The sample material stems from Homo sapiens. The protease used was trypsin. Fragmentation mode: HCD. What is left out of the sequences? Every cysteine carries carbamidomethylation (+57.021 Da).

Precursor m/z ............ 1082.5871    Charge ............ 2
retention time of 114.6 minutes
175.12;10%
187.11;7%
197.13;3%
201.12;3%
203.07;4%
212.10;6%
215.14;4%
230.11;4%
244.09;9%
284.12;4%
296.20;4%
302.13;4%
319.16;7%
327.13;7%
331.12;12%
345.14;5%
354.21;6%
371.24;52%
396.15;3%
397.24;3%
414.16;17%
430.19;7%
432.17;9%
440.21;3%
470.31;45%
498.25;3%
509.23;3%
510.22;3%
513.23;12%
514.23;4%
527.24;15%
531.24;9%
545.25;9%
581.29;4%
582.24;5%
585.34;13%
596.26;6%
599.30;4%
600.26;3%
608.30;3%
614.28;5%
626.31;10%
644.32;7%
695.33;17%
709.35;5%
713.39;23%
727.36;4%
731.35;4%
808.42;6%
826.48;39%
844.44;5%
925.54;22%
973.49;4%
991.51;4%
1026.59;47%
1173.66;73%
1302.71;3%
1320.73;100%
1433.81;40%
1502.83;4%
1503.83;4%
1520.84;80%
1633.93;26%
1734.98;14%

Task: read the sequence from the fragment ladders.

The uncharged mass of the precursor at m/z 1082.5871 (2+) is 2163.160 Da.

From a start of water plus a proton (19.018), the y ions read from the C-terminal end:
y1 175.12: +156.10 = R
y3 371.24: +196.12 = perhaps P + V (order unknown)
y4 470.31: +99.07 = V
y5 585.34: +115.03 = D
y6 713.39: +128.05 = Q
y7 826.48: +113.09 = L/I
y8 925.54: +99.06 = V
y9 1026.59: +101.05 = T
y10 1173.66: +147.07 = F
y11 1320.73: +147.07 = F
y12 1433.81: +113.08 = L/I
y13 1520.84: +87.03 = S
y14 1633.93: +113.09 = L/I
y15 1734.98: +101.05 = T
Last y ion to MH+: 429.19 = a gap, left open

b-ion ladder, read starting at the N-terminus, from a single proton (1.007):
b2 187.11: +186.10 = perhaps S + V (order unknown)
b3 302.13: +115.02 = maybe D
b4 430.19: +128.06 = Q
b5 531.24: +101.05 = T
b6 644.32: +113.08 = L/I
b7 731.35: +87.03 = S
b8 844.44: +113.09 = L/I
b9 991.51: +147.07 = F

Together the steps give {186.10}{115.02}QTLSLFFTVLQDV{196.12}R, with each open stretch written as its mass. I and L are not distinguished.

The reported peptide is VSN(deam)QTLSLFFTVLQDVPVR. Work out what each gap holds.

The gap of 186.10 is VS, calculated 186.100.
The gap of 115.02 is N(deam), calculated 115.027.
The gap of 196.12 is PV, calculated 196.121.
The whole peptide comes to 2163.158 Da, against 2163.160 measured.

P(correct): 0.98
Interpreted peaks: y1 at 175.12, b2 at 187.11, internal VP at 197.13, internal LS at 201.12, internal SN(deam) at 203.07, internal QT-18 at 212.10, internal TL at 215.14, internal QT at 230.11, internal N(deam)Q at 244.09, b3-18 at 284.12, internal VPV at 296.20, b3 at 302.13, internal N(deam)QT-18 at 327.13, internal SN(deam)Q at 331.12, internal N(deam)QT at 345.14, y3-17 at 354.21, y3 at 371.24, b4 at 430.19, internal SN(deam)QT at 432.17, internal QDVP at 440.21, y4 at 470.31, b5-18 at 513.23, b5 at 531.24, y5 at 585.34, b6-18 at 626.31, b6 at 644.32, y6 at 713.39, b7 at 731.35, y7 at 826.48, b8 at 844.44, y8 at 925.54, b9-18 at 973.49, b9 at 991.51, y9 at 1026.59, y10 at 1173.66, y11-18 at 1302.71, y11 at 1320.73, y12 at 1433.81, y13-18 at 1502.83, y13-17 at 1503.83, y13 at 1520.84, y14 at 1633.93, y15 at 1734.98